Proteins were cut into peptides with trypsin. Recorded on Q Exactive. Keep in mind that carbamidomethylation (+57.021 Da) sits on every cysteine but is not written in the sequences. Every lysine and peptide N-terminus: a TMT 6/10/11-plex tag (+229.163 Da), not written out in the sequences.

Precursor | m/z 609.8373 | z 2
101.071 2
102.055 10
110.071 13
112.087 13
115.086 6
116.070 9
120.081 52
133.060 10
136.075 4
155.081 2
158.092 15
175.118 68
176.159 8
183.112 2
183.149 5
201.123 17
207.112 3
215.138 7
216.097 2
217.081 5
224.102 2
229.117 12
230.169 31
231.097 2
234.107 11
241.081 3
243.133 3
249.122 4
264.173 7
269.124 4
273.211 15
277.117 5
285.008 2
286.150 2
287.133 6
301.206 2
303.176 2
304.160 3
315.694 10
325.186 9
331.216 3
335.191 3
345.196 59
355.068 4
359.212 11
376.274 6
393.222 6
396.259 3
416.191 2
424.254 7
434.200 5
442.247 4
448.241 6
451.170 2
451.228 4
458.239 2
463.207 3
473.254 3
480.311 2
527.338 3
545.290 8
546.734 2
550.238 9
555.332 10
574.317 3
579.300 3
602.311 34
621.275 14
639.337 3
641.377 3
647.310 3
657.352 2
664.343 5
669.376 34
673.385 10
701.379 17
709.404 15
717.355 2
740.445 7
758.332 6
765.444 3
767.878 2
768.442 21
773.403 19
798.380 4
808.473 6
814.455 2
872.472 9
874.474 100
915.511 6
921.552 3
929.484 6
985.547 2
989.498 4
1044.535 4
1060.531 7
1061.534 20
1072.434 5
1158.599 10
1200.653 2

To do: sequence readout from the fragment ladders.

The uncharged mass of the precursor at m/z 609.8373 (2+) is 1217.660 Da.

y series from the C-terminal end, starting value H2O + H+ (19.018):
y1 175.118: +156.100 = R
y2 304.160: +129.042 = E
y3 451.228: +147.068 = F
y5 664.343: +213.115 = a gap, perhaps G + R, or N + V
y7 874.474: +210.131 = a gap, perhaps L/I + P
Between the last y ion and the whole peptide (MH+): 344.19 = D with the terminal +229.16

b series, reading in from the N-terminus, initial value a proton (1.007):
b1 345.196: +344.189 = D with the terminal +229.16
b2 442.247: +97.051 = P
b3 555.332: +113.085 = L/I
b4 669.376: +114.044 = N
b5 768.442: +99.066 = V
b6 915.511: +147.069 = F
The gap from the last b ion to the whole peptide (MH+, less water) is 285.15, which corresponds to a gap, perhaps E + R, or V + W

Match = DPINVFER, mass (calc.) = 1217.661 Da. The steps do not tell L from I, so the letters chosen there are not shown by the ladders.

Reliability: 99%
Peak labels:
175.118 y1
304.160 y2
451.228 y3
664.343 y5
874.474 y7
345.196 b1
442.247 b2
555.332 b3
669.376 b4
768.442 b5
915.511 b6
158.092 y1-NH3
286.150 y2-H2O
287.133 y2-NH3
434.200 y3-NH3
647.310 y5-NH3
527.338 a3
641.377 a4
740.445 a5
249.122 FE-CO internal
277.117 FE internal
325.186 PIN internal
424.254 PINV internal
102.055 E immonium
112.087 R-NH3 immonium
120.081 F immonium
230.169 intact tag